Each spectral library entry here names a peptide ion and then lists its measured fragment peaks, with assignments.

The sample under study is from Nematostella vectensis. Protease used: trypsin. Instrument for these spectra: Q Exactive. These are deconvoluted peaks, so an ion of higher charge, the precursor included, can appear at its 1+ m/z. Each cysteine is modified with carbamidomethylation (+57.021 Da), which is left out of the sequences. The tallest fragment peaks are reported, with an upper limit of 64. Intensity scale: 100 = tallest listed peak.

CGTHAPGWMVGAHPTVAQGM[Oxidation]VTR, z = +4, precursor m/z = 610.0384
172.108 10
175.119 12 y1
203.121 7
209.104 8 int(HA)
235.119 6 int(HP)
242.150 7
248.114 11
266.125 24 int(GAH)
276.166 9 y2
337.198 18
341.162 7 int(PGW)
365.193 23 int(VGAH)
375.235 18 y3
453.189 6
456.165 14 b4
468.237 6
482.182 5
496.234 10
515.295 35 y5-CH4SO
523.261 13
527.203 56 b5
579.291 39 y5
622.328 7
626.328 10
643.351 12 y6-CH4SO
651.349 5
668.262 10
681.276 33 b7
689.338 10 y6-H2O
707.348 15 y6
711.864 6 y14-NH3++
714.386 13 y7-CH4SO
782.366 9
836.389 5
839.361 56 a8
849.344 6 b8-H2O
867.355 100 b8
869.345 9
879.414 26
880.275 10
951.325 16
977.541 21
994.531 8
997.401 29
998.396 30 b9
1011.556 72 y10-CH4SO
1058.536 8 y10-NH3
1075.554 79 y10
1194.605 8 y11-H2O
1212.621 15 y11
1276.679 18 y13-CH4SO
1323.679 8
1340.672 45 y13
1375.745 37 y14-CH4SO
1439.743 72 y14
1506.784 18 y15-CH4SO
1542.668 8 b15-H2O
1554.760 17
1560.688 10 b15
1570.779 38 y15
1641.746 10 b16-H2O
1659.745 16 b16
1730.788 22 b17
2441.549 44
Reliability: confident